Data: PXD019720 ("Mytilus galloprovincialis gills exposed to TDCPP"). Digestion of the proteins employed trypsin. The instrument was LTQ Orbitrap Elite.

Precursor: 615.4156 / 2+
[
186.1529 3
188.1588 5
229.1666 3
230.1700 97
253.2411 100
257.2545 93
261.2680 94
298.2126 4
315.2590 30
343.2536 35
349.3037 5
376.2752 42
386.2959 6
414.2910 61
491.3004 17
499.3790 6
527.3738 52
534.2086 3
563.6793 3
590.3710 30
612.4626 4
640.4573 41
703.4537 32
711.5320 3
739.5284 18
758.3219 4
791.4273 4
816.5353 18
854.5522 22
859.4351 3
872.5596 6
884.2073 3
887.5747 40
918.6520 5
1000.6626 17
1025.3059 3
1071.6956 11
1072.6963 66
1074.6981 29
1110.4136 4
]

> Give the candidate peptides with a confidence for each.
(tmt)-LAILVDK(tmt)
Match confidence: confident
Not ruled out: none

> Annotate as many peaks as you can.
* 230.1700 = intact tag
* 414.2910 = b2
* 527.3738 = b3
* 376.2752 = y1
* 640.4573 = b4
* 887.5747 = y6
* 343.2536 = b1
* 703.4537 = y4
* 590.3710 = y3
* 315.2590 = a1
* 854.5522 = b6
* 816.5353 = y5
* 739.5284 = b5
* 491.3004 = y2
* 386.2959 = a2
* 499.3790 = a3
* 612.4626 = a4
* 298.2126 = int(AIL)
* 711.5320 = a5